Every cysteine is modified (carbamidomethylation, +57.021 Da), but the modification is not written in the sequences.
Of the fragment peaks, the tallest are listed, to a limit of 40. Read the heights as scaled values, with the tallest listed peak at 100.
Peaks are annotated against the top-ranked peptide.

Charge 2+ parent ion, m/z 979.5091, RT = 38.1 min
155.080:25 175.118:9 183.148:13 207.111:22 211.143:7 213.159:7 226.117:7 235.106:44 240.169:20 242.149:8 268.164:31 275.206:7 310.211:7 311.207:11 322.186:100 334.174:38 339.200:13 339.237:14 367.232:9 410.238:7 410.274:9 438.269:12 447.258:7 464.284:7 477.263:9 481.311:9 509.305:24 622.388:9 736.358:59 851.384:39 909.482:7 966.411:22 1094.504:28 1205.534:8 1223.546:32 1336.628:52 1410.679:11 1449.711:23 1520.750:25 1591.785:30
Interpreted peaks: 175.118 y1 +R, 322.186 y2 +F, 736.358 y6, 851.384 y7 +N[Deamidated], 966.411 y8 +D, 1094.504 y9 +K, 1223.546 y10 +E, 1336.628 y11 +L, 1449.711 y12 +I, 1520.750 y13 +A, 1591.785 y14 +A, 155.080 b2 +GP, 268.164 b3 +I, 367.232 b4 +V, 438.269 b5 +A, 509.305 b6 +A, 622.388 b7 +I, 1205.534 y10-H2O, 240.169 a3, 339.237 a4, 410.274 a5, 481.311 a6, 183.148 internal PI-CO, 211.143 internal PI, 213.159 internal IV, 242.149 internal VAA, 310.211 internal PIV
Ranked matches:
#1 GPIVAAILEKDN[Deamidated]AVEDFR - 99%
Modified residues: deamidation on N12
Chemical formula: C87H140N22O29
Calculated mass: 1957.0157 Da
Explained intensity: 77%
Backbone bonds with an ion: 13 of 17
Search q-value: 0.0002
Protein match: Nucleoside diphosphate kinase (ndk, A5F9Z6)
Species: Flavobacterium johnsoniae
Precursor neutral mass: 1957.004 Da

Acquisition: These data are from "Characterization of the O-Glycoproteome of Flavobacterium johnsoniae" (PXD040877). The sample is from Flavobacterium johnsoniae UW101. The sample: strain: UW101; material: soluble fraction; extract: SDS-PAGE gel bands, trypsin digest. The peptides result from digestion with trypsin. Spectrometer: Orbitrap Fusion Lumos.